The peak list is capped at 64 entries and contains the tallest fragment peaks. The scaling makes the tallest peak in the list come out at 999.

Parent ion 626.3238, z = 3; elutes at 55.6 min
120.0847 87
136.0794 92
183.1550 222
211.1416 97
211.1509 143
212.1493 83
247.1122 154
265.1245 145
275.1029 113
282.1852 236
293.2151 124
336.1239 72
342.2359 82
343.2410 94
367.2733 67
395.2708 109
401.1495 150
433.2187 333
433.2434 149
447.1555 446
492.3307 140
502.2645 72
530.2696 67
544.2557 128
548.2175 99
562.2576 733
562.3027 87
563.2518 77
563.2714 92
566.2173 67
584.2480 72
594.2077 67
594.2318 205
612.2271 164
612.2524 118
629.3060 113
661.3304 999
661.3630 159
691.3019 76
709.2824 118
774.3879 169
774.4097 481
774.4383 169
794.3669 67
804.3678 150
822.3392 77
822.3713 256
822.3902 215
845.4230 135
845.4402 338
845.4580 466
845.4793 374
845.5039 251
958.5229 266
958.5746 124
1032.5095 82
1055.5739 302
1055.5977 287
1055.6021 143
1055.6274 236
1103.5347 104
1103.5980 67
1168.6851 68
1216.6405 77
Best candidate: EYGDFPLPIALVENSGR - 99%
Molecular formula: C85H129N21O27
Calculated mass: 1875.9367 Da
Error: +6.9 ppm
Matched intensity: 52%
Bonds covered: 9 of 16
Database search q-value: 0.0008
Observed mass: 1875.950 Da
Residues whose order the peaks leave open: E1-F5, N14-R17
Annotation:
  211.1416 int. PL
  265.1245 a2
  275.1029 b2-H2O
  282.1852 int. PIA
  336.1239 int. YGD
  395.2708 int. LPIA
  433.2187 y4
  447.1555 b4-H2O
  544.2557 y5-H2O
  562.2576 y5
  563.2518 y5 iso1
  594.2077 b5-H2O
  612.2271 b5
  661.3304 y6
  709.2824 b6
  774.4097 y7
  794.3669 a7
  804.3678 b7-H2O
  822.3713 b7
  845.4402 y8
  958.5229 y9
  1032.5095 b9
  1055.5739 y10
  1103.5347 b10
  1168.6851 y11
  1216.6405 b11

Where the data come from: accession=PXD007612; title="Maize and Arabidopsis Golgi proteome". Organisms in this study: Arabidopsis thaliana and Zea mays. The study compares the proteomes of ER and Golgi membranes isolated by flotation centrifugation from etiolated maize coleoptiles and young Arabidopsis leaves, focusing on cell wall synthesis enzymes. Maize Golgi membranes were further separated by free-flow electrophoresis into fractions to examine how the proteins are distributed across them. Protein digestion was performed with trypsin. For these measurements the instrument was TripleTOF 5600.